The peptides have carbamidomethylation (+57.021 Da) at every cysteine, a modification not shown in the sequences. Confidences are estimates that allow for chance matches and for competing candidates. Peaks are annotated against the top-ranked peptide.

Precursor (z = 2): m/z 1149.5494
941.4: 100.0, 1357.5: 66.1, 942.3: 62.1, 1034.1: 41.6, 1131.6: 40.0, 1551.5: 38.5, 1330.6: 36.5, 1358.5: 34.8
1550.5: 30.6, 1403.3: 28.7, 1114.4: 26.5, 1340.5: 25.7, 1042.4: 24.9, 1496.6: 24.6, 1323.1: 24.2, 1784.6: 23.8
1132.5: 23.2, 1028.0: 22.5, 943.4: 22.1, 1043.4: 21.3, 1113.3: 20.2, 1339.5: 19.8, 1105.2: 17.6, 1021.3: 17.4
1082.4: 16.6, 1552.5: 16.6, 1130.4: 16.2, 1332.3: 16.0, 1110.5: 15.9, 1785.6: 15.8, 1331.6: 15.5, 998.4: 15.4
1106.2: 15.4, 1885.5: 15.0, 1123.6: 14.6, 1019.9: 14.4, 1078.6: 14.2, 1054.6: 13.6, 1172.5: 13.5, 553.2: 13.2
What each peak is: 553.2 = y5 | 941.4 = y9 | 942.3 = y9 M+1 | 1042.4 = y10 | 1113.3 = y11 | 1330.6 = y13 | 1331.6 = y13 M+1 | 1339.5 = b13-H2O | 1357.5 = b13 | 1358.5 = b13 M+1 | 1550.5 = y15 | 1784.6 = y17 | 1785.6 = y17 M+1
Best hit: LLGMVSFGYGCATPGSFGVYSK
Chance of being right: 0.90
PTMs: only the fixed ones
Calculated mass: 2297.0861 Da
Mass error: -0.8 ppm
Cleavages seen: 7 of 21
Precursor neutral mass: 2297.084 Da
Residues the ladder does not order: L1-V5, S6-F7, G8-Y9, G10-C11, P14-F17, G18-K22

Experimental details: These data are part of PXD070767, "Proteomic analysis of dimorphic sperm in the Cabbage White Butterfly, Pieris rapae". Taxon: Pieris rapae rapae. For digestion, trypsin was used. Acquisition details: instrument Orbitrap Fusion Lumos, fragmentation CID. Fragment masses are of low resolution, good to about 0.5 m/z.